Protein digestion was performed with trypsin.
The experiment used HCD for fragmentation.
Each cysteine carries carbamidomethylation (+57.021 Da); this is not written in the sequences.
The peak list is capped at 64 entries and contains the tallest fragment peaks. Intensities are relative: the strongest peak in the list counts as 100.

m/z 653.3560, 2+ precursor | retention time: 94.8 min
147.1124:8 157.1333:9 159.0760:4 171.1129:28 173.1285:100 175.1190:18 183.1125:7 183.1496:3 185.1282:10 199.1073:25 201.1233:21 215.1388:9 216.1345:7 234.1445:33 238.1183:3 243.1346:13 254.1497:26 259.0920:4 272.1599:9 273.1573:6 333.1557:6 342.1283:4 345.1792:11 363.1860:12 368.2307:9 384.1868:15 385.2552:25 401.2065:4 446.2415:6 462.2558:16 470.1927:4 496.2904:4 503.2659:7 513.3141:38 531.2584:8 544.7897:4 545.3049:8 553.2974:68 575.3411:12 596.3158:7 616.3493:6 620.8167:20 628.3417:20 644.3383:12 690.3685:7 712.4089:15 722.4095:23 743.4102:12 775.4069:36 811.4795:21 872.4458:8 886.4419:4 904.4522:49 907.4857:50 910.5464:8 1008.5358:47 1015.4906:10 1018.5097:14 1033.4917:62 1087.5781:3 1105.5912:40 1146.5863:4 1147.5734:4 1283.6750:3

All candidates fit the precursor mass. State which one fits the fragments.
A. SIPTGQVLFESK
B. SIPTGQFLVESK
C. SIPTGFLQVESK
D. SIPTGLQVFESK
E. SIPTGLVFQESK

Chosen: B (SIPTGQFLVESK).

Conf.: 99%
Assigned peaks: 147.1124 (y1); 171.1129 (internal PT-CO); 173.1285 (a2); 183.1125 (b2-H2O); 199.1073 (internal PT); 201.1233 (b2); 216.1345 (y2-H2O); 234.1445 (y2); 333.1557 (internal GQF); 345.1792 (y3-H2O); 363.1860 (y3); 384.1868 (internal PTGQ); 446.2415 (internal GQFL); 462.2558 (y4); 531.2584 (internal PTGQF); 544.7897 (y10-NH3(2+)); 553.2974 (y10(2+)); 575.3411 (y5); 644.3383 (internal PTGQFL); 722.4095 (y6); 907.4857 (y8); 1008.5358 (y9); 1087.5781 (y10-H2O); 1105.5912 (y10)
Probably mixed in: ASIEEFDQPLR (2+), giving 159.0760 (b2); 175.1190 (y1); 272.1599 (b3); 385.2552 (y3); 513.3141 (y4); 628.3417 (y5); 775.4069 (y6); 904.4522 (y7); 1033.4917 (y8); 1146.5863 (y9)